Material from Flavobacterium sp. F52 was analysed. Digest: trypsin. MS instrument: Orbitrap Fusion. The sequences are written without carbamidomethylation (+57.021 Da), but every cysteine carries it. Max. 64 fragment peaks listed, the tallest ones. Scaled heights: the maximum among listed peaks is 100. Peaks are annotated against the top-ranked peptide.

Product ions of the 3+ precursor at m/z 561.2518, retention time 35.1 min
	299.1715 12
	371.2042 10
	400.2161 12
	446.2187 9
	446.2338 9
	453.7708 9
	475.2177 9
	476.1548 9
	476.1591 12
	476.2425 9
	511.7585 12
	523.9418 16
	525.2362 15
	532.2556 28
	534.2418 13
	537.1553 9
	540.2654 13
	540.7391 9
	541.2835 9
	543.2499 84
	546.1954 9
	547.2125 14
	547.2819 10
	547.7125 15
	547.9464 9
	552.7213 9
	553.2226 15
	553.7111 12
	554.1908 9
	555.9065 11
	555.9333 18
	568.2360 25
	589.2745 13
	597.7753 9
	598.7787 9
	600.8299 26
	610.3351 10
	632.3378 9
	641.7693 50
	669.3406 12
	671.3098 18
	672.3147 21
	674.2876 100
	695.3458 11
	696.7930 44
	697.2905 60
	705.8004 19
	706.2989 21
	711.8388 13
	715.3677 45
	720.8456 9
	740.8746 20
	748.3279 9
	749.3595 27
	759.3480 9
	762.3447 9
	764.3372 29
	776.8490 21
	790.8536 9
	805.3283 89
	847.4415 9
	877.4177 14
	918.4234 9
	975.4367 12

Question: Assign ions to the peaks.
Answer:
y_3+ +HSK: 371.20
y_5+ +GD: 543.25
y_6+ +M: 674.29
y_7+ +M: 805.33
y_8+ +L: 918.42
y_9+ +G: 975.44
y_10++ +C: 568.24
y_11++ +F: 641.77
y_12++ +Q: 705.80
y_13++ +L: 762.34
y_14++ +G: 790.85
b_4+: 400.22
b_5+ +F: 547.28
b_7+ +CG: 764.34
b_8+ +L: 877.42
y_5-H2O+: 525.24
y_12-H2O++: 696.79
y_12-NH3++: 697.29
internal-GLQ: 299.17
y_12++ iso1: 706.30

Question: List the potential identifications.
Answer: TGLQFCGLMMGDHSK
Est. probability: 99%

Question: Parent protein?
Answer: Glucose-1-phosphate thymidylyltransferase (EJB19_11630, A0AA94EXK3, Flavobacterium columnare), residues 292 to 306 (not unique: other genes encoding it, 6).

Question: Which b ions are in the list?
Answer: b4, b5, b7 and b8.

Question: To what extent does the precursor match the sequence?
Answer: Error in ppm: -5.1 (calculated m/z 561.2547).